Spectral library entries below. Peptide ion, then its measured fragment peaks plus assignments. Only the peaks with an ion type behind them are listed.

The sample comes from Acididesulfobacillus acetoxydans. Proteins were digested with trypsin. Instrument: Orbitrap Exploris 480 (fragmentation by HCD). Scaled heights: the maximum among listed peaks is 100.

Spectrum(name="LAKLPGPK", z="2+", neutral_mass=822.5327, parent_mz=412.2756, mz=[129.1031, 147.1139, 157.1345, 185.1294, 200.1410, 244.1667, 301.1900, 311.7029, 313.2269, 320.2172, 355.7338, 380.2345, 398.2420, 426.3109, 511.3257, 639.4222, 710.4604], relInt=[72, 10, 45, 26, 9, 10, 8, 8, 6, 23, 32, 6, 100, 18, 43, 80, 83], ion=["y1-H2O", "y1", "a2", "b2", "internal AK", "y2", "y3", "y6-NH3^2", "b3", "y6^2", "y7^2", "y4-H2O", "y4", "b4", "y5", "y6", "y7"])
Conf.: very strong

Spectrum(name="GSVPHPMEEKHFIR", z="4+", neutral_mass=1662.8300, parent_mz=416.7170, mz=[104.0533, 110.0718, 117.0667, 120.0816, 145.0624, 175.1198, 207.1250, 226.1189, 235.1204, 286.6695, 288.2046, 435.2740, 441.8968, 474.2472, 545.2847, 572.3356, 593.8086, 700.4315, 829.4824, 958.5206], relInt=[11, 24, 12, 21, 9, 25, 16, 10, 56, 14, 16, 13, 14, 21, 9, 23, 100, 7, 8, 14], ion=["M immonium", "H immonium", "a2", "F immonium", "b2", "y1", "internal PH-CO", "b3-H2O", "internal PH", "y4^2", "y2", "y3", "y10^3", "y11^3", "y8^2", "y4", "y9^2", "y5", "y6", "y7"])
Conf.: very strong

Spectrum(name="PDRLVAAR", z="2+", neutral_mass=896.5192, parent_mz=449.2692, mz=[112.0873, 158.0937, 175.1198, 185.0942, 213.0881, 229.1316, 300.1693, 317.1957, 326.6947, 334.7173, 343.2289, 352.1643, 369.1898, 392.2303, 400.7426, 416.2640, 440.7588, 465.2491, 529.3467, 553.3492, 581.3430, 652.3806, 668.4215, 695.4252, 723.4189, 783.4526], relInt=[9, 10, 48, 4, 5, 4, 5, 8, 4, 7, 100, 8, 10, 5, 8, 13, 56, 5, 24, 5, 8, 16, 6, 11, 26, 28], ion=["R-NH3 immonium", "y1-NH3", "y1", "a2", "b2", "y2-NH3", "y3-NH3", "y3", "b6^2", "y6-NH3^2", "y6^2", "b3-NH3", "b3", "y7-NH3^2", "y7^2", "y4", "prec-NH3^2", "b4-NH3", "y5", "a5", "b5", "b6", "y6-NH3", "a7", "b7", "y7-NH3"])
Conf.: very strong

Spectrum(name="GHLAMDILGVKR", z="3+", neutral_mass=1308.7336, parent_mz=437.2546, mz=[104.0537, 110.0719, 167.0936, 175.1198, 195.0890, 286.7001, 308.1745, 402.2821, 459.3060, 558.3347, 572.3943, 625.2780, 738.3646, 800.5035], relInt=[20, 15, 21, 55, 45, 13, 13, 13, 100, 16, 57, 47, 19, 13], ion=["M immonium", "H immonium", "a2", "y1", "b2", "y5^2", "b3", "y3", "y4", "y10^2", "y5", "b6", "b7", "y7"])
Conf.: very strong